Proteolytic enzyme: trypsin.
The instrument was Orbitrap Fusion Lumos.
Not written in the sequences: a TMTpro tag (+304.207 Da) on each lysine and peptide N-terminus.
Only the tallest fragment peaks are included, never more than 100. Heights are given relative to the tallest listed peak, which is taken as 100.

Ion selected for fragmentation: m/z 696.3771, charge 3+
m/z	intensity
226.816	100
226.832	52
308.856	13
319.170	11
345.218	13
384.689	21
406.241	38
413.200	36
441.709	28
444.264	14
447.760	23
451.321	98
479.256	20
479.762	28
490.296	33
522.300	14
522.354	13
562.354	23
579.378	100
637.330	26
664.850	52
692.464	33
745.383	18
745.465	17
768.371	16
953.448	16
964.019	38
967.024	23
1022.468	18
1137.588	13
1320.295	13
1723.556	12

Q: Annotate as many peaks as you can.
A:
451.321 y1
579.378 y2
692.464 y3
490.296 b2
637.330 b3
768.371 b4
953.448 b7
562.354 y2-NH3
1022.468 b8-H2O

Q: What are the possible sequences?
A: GQM[Oxidation]MGGASINQIQK 0.98

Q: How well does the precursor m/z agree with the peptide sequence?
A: m/z (calc) = 696.3793; error = -3.1 ppm.

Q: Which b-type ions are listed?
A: b2, b3, b4 and b7.

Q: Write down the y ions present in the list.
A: y1, y2 and y3.